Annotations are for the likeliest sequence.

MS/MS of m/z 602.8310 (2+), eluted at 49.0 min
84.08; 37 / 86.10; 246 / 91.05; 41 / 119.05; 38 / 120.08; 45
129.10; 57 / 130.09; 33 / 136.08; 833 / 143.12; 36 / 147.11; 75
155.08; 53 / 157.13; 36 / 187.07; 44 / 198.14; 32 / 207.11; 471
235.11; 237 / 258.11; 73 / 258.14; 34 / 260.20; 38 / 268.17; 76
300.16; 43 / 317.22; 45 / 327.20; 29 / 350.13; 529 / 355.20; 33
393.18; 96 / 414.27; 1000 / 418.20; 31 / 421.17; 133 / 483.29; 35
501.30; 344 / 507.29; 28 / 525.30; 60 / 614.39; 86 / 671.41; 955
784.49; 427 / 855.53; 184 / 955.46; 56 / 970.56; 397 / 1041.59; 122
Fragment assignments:
* 84.08 = immonium K-NH3
* 86.10 = immonium L/I
* 129.10 = y1-H2O
* 130.09 = y1-NH3
* 136.08 = immonium Y
* 147.11 = y1
* 155.08 = internal PG
* 187.07 = internal AD
* 207.11 = a2
* 235.11 = b2
* 258.11 = internal ADA
* 258.14 = internal GLS
* 260.20 = y2
* 268.17 = internal PGL
* 300.16 = internal DAI
* 317.22 = y3
* 327.20 = y7-H2O++
* 350.13 = b3
* 355.20 = internal GLSP
* 393.18 = a4
* 414.27 = y4
* 421.17 = b4
* 483.29 = y5-H2O
* 501.30 = y5
* 614.39 = y6
* 671.41 = y7
* 784.49 = y8
* 855.53 = y9
* 970.56 = y10
* 1041.59 = y11
First choice: YADAIGLSPGLK
Estimated probability: 99%
Modifications: none | Molecular formula: C55H89N13O17 | Monoisotopic mass: 1203.6499 Da | Precursor error: -2.1 ppm | Explained intensity: 94% | Bonds covered: 11 of 11 | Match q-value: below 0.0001 | Source protein: Glutamate dehydrogenase (G4LYZ1) | Protein positions: 264-275 | Protein's organism: Schistosoma mansoni | Measured neutral mass: 1203.647 Da

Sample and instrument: Sample: Schistosoma mansoni. Sample conditions: material: esophageal fragment of adult worm; time: adult, 45 days after mouse infection. Proteins were subjected to digestion with trypsin. Data acquired on Q Exactive HF.